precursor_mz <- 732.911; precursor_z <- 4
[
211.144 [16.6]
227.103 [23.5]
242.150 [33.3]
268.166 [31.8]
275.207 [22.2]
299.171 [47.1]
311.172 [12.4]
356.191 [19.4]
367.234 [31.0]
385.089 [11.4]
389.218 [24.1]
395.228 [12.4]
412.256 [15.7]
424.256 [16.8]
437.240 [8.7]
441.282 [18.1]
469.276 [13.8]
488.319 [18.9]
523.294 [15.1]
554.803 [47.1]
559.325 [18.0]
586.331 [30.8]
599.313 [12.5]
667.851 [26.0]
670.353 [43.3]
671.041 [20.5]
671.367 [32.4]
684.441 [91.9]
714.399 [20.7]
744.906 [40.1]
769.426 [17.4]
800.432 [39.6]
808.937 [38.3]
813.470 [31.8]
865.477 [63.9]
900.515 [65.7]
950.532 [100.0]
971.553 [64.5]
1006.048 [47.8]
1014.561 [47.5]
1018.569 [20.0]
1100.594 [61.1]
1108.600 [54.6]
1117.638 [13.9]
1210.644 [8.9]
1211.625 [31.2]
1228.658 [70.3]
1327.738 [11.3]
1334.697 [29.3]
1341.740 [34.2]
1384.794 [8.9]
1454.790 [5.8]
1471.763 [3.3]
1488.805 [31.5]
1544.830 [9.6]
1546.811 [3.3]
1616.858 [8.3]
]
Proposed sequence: APVVGILVLDGHNVPLPEPLEVAHDLSK (confidence 90%)
PTMs: none; Molecular formula: C134H218N34O39; Matched intensity: 26%; Bond coverage: 9 of 27; Measured neutral mass: 2927.615 Da; Order taken from the database: A1-V3, I6-V14, P15-L16, P17-E18, P19-E21, H24-K28
Fragment matches: {"b3": 268.17, "int NVP": 311.17, "b4": 367.23, "b5": 424.26, "int PLPE": 437.24, "y10(2+)": 554.80, "y5": 599.31, "y12(2+)": 667.85, "y6": 670.35, "y7": 769.43, "b19-H2O(2+)": 950.53, "y10": 1108.60, "y12": 1334.70, "b14": 1384.79, "y14": 1544.83}
Another precursor seems to contribute: GIQGLLQFIQEASEPVNVKK/3 at m/z 733.41, with y2 275.21, b3 299.17, b4 356.19, b5 469.28, y4 488.32, y6 684.44, y8 900.52, y9 971.55, y10 1100.59, y11 1228.66, y12 1341.74, y13 1488.81, y14 1616.86

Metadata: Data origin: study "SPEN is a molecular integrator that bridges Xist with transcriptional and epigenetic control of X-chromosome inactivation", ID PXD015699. The sample derives from Mus musculus. Sample details: material: nuclear extract; extract: GFP-trap immunoprecipitate. Peptides were generated by digestion with trypsin. The instrument in this experiment was Q Exactive HF-X; ions were fragmented by HCD.